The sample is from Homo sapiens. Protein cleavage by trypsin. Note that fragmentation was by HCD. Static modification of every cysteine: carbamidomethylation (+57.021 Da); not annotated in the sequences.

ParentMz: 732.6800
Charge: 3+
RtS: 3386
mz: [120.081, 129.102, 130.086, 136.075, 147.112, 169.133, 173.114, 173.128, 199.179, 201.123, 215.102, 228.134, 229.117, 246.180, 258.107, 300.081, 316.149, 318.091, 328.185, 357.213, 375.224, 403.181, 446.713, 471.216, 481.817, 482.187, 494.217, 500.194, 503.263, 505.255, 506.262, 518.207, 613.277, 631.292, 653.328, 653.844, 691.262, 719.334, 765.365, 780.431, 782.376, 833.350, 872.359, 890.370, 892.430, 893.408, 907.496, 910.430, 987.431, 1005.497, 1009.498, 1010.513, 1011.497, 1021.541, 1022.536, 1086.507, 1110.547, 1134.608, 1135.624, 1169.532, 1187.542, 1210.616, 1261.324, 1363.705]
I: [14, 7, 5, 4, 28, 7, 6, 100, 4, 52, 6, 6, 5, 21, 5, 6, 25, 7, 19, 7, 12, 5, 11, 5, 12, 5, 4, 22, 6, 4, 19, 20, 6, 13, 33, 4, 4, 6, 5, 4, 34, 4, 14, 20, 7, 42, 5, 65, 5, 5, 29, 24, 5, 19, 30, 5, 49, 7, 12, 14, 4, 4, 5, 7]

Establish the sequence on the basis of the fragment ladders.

The neutral mass is 2195.018 Da for the 3+ precursor at m/z 732.6800.

Here is the y series, read from the C-terminus and starting from water plus a proton (19.018):
y1 147.112: +128.094 = K
y2 246.180: +99.068 = V
y3 375.224: +129.044 = E
y4 506.262: +131.038 = M
y5 653.328: +147.066 = F
y6 782.376: +129.048 = E
y7 910.430: +128.054 = Q
y8 1009.498: +99.068 = V
y9 1110.547: +101.049 = T
y? 1363.705: +253.158 = a gap, perhaps P + R
MH+ exceeds the last y ion by 832.32, corresponding to an unread stretch

Stepping through the b ions from the N-terminus, beginning from a proton (1.007):
b2 201.123: +200.116 = a gap, perhaps L/I + S, or T + V
b3 316.149: +115.026 = D
b4 403.181: +87.032 = S
b5 518.207: +115.026 = D
b6 631.292: +113.085 = L/I
b8 833.350: +202.058 = a gap, perhaps A + M, or D + S
b9 890.370: +57.020 = G
b10 987.431: +97.061 = P
b11 1086.507: +99.076 = V
b12 1187.542: +101.035 = T

Together the steps give [200.116]DSDL[202.058]GPVTVQEFMEVK, with each open stretch written as its mass. Any L could be I.

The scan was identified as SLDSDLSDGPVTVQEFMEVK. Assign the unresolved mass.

SL weighs 200.116, for the gap of 200.116.
SD weighs 202.059, for the gap of 202.058.
Peptide mass: 2195.030 Da (calculated).

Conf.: 99%
Matched peaks: 120.081 -> imm. F, 129.102 -> y(1)-H2O, 130.086 -> y(1)-NH3, 147.112 -> y(1), 173.128 -> a(2), 201.123 -> b(2), 228.134 -> VQ internal, 229.117 -> LD internal, 246.180 -> y(2), 258.107 -> QE internal, 300.081 -> DSD-H2O internal, 316.149 -> b(3), 318.091 -> DSD internal, 357.213 -> y(3)-H2O, 375.224 -> y(3), 403.181 -> b(4), 446.713 -> y(7)-H2O++, 500.194 -> b(5)-H2O, 505.255 -> y(8)++, 506.262 -> y(4), 518.207 -> b(5), 613.277 -> b(6)-H2O, 631.292 -> b(6), 653.328 -> y(5), 653.844 -> y(11)++, 782.376 -> y(6), 833.350 -> b(8), 872.359 -> b(9)-H2O, 890.370 -> b(9), 892.430 -> y(7)-H2O, 893.408 -> y(7)-NH3, 910.430 -> y(7), 987.431 -> b(10), 1009.498 -> y(8), 1086.507 -> b(11), 1110.547 -> y(9), 1169.532 -> b(12)-H2O, 1187.542 -> b(12), 1363.705 -> y(12)